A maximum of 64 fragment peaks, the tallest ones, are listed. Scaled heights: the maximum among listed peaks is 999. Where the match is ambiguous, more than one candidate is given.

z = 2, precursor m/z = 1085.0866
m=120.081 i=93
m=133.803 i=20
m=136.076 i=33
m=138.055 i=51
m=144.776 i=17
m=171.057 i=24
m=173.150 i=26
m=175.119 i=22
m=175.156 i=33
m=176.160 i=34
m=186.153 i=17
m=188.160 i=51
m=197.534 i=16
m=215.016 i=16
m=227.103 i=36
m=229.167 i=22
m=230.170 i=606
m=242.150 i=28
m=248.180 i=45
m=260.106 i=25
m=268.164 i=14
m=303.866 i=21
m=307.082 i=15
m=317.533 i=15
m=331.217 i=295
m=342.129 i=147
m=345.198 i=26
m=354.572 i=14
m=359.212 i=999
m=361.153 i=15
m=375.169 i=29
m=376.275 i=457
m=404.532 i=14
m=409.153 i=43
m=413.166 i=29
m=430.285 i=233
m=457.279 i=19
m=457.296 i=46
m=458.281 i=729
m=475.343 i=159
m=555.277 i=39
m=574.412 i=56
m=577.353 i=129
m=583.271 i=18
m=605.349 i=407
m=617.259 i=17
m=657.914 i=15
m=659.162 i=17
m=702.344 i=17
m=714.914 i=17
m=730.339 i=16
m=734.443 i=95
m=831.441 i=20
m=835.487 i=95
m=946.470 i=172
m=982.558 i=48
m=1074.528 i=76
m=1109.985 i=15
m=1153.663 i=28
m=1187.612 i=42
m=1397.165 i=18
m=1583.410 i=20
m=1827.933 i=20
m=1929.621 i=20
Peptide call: [TMT6plex]-EVFPEDAGLFTC[Carbamidomethyl]VVK[TMT6plex] - 99%
Modifications: a TMT 6/10/11-plex tag on the N-terminus, carbamidomethylation on C12 and a TMT 6/10/11-plex tag on K15 | Elemental formula: C94[13C]8H159N19[15N]2O28S | Precursor error: -0.3 ppm | Matched intensity: 85% | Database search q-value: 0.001 | Observed mass: 2168.159 Da | Order not shown by the fragments: P4-E5, A7-G8
Fragment matches: 376.275: y1; 475.343: y2; 574.412: y3; 734.443: y4; 835.487: y5; 982.558: y6; 359.212: b1; 458.281: b2; 605.349: b3; 831.441: b5; 946.470: b6; 1074.528: b8; 1187.612: b9; 331.217: a1; 430.285: a2; 577.353: a3; 227.103: int(PE); 242.150: int(AGL); 260.106: int(C[Carbamidomethyl]V); 342.129: int(PED); 361.153: int(TC[Carbamidomethyl]V); 409.153: int(FTC[Carbamidomethyl]); 413.166: int(PEDA); 583.271: int(PEDAGL); 120.081: Imm-F; 230.170: whole tag

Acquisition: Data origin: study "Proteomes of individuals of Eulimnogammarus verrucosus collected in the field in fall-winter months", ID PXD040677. Recorded for this sample: organism: Eulimnogammarus verrucosus; material: whole body; setting: lake littoral, field collected. The digesting enzyme was trypsin. Mass spectrometer used: Q Exactive HF. The peak lists were processed by MaxQuant, which moves fragments of known charge to their 1+ m/z.